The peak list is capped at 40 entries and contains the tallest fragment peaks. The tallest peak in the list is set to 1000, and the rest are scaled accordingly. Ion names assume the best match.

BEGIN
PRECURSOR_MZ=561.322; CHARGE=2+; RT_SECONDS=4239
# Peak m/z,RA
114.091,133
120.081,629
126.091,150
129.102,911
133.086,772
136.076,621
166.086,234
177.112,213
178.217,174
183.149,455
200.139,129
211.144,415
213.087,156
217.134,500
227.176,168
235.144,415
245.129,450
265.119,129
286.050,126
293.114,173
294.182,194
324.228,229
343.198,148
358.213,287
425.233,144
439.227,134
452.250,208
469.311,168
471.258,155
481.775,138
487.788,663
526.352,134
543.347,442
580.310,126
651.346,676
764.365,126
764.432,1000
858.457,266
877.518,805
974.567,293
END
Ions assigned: {"immonium F": 120.08, "y1": 166.09, "internal-PI-CO": 183.15, "internal-AK": 200.14, "internal-PI": 211.14, "a2": 217.13, "internal-II": 227.18, "b2": 245.13, "y2": 294.18, "internal-PII": 324.23, "b3": 358.21, "y4": 452.25, "y9++": 487.79, "y5": 580.31, "y6": 651.35, "y7": 764.43, "y8": 877.52, "y9": 974.57}
Best hit: FPIIAQSAKF, very strong, 99%
PTMs: none
Calculated mass: 1120.6281 Da
Intensity explained: 56%
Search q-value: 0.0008
Organism: Homo sapiens
Measured neutral mass: 1120.629 Da

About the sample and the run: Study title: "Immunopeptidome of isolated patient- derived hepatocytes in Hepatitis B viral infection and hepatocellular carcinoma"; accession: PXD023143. The material is from Homo sapiens. Sample details: extract: HLA-I bound peptides (immunoprecipitation). No enzymatic digestion preceded the measurement of these peptides. Measured on Orbitrap Fusion Lumos (HCD).